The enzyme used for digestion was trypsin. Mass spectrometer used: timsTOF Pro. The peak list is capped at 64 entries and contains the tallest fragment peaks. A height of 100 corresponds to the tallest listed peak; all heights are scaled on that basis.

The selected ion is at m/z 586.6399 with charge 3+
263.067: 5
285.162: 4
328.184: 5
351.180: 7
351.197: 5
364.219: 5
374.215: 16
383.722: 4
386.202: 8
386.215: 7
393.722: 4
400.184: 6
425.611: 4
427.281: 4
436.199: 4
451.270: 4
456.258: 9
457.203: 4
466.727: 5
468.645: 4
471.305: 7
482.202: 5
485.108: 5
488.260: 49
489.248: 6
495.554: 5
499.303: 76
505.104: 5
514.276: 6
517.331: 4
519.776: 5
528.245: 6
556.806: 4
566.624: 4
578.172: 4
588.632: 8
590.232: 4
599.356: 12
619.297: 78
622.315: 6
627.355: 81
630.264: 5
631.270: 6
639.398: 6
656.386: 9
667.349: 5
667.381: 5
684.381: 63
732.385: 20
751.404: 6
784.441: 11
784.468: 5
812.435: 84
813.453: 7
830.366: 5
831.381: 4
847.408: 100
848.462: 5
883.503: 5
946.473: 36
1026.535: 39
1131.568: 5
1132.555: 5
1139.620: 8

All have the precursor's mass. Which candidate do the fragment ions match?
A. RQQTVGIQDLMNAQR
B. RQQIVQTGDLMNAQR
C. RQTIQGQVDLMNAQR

C, i.e. RQTIQGQVDLMNAQR.

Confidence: secure
Fragment assignments: 374.22: y3; 488.26: y4; 619.30: y5; 732.39: y6; 847.41: y7; 946.47: y8; 1131.57: y10; 285.16: b2; 386.22: b3; 499.30: b4; 627.36: b5; 684.38: b6; 812.44: b7; 456.26: b8²⁺; 1026.54: b9; 1139.62: b10; 667.35: b6-NH3; 471.31: a4; 656.39: a6; 784.44: a7; 400.18: int(GQVD)